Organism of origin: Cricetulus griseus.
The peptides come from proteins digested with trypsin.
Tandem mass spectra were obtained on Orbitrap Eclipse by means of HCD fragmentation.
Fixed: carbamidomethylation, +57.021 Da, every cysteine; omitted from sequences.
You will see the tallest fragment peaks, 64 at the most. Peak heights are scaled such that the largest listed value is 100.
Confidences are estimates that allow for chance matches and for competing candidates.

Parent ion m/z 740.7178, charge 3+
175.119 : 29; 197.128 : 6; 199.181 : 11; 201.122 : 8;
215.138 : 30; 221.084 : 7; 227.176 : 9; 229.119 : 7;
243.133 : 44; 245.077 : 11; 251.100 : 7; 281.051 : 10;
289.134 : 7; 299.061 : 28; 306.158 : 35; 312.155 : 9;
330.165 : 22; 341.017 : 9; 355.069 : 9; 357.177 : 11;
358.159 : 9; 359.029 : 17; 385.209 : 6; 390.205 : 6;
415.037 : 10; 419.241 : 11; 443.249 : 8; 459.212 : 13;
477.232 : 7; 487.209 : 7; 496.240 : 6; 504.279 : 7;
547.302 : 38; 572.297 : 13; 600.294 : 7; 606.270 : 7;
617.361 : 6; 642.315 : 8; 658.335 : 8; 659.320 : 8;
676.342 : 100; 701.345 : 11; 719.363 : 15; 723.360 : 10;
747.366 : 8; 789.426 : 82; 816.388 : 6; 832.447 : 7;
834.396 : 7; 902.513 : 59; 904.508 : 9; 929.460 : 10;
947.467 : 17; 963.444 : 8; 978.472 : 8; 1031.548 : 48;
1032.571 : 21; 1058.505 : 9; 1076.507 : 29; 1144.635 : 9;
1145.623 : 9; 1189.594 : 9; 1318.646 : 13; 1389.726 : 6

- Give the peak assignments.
  175.119 y1; 199.181 int LL-CO; 201.122 int SL; 215.138 a2; 227.176 int LL; 229.119 int LD; 243.133 b2; 245.077 int DE; 289.134 y2-NH3; 306.158 y2; 312.155 b3-H2O; 330.165 b3; 358.159 int LDE; 419.241 y3; 443.249 b4; 477.232 int SLEF; 547.302 y4; 572.297 b5; 658.335 y5-H2O; 659.320 y5-NH3; 676.342 y5; 701.345 b6-H2O; 719.363 b6; 789.426 y6; 832.447 b7; 902.513 y7; 929.460 b8-H2O; 947.467 b8; 1031.548 y8; 1058.505 b9-H2O; 1076.507 b9; 1144.635 y9; 1189.594 b10; 1318.646 b11

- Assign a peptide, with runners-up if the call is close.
  #1 IESLEFLDELELLEQLMR, very strong

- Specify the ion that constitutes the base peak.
  Identity of m/z 676.342: y5 - the last 5 residues (EQLMR), charge 1+.

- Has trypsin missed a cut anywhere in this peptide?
  Zero.

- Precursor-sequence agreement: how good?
  The error is -3.6 ppm, given a calculated m/z of 740.7205.

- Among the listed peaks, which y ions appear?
  y1, y2, y3, y4, y5, y6, y7, y8 and y9.